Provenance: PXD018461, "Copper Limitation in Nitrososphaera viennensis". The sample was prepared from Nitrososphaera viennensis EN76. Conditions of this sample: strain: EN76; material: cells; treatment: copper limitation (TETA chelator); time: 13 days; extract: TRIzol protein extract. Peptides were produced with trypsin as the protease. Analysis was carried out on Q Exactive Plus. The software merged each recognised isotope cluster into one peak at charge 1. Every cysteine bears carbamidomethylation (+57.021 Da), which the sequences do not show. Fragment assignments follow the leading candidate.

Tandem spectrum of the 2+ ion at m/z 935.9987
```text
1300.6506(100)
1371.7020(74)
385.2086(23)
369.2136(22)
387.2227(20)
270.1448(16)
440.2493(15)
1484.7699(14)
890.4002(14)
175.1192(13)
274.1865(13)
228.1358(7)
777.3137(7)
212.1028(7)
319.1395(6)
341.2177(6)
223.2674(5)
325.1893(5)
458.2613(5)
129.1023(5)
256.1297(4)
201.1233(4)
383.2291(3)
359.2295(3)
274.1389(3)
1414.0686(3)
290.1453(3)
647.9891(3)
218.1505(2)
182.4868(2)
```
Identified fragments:
175.1192	y1
290.1453	y2
777.3137	y6
890.4002	y7
1300.6506	y11
1484.7699	y13
201.1233	b2
387.2227	b4
270.1448	b3-H2O
369.2136	b4-H2O
359.2295	a4
256.1297	internal-SSV-H2O
274.1389	internal-SSV
383.2291	internal-IAPT
Proposed sequence: LSSVIAPTLVIWGDEDR
Match probability: 99%
Elemental formula: C84H135N21O27; Theoretical neutral mass: 1869.9836 Da; Precursor error: -0.4 ppm; Bond coverage: 7 of 16; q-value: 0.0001; Observed mass: 1869.983 Da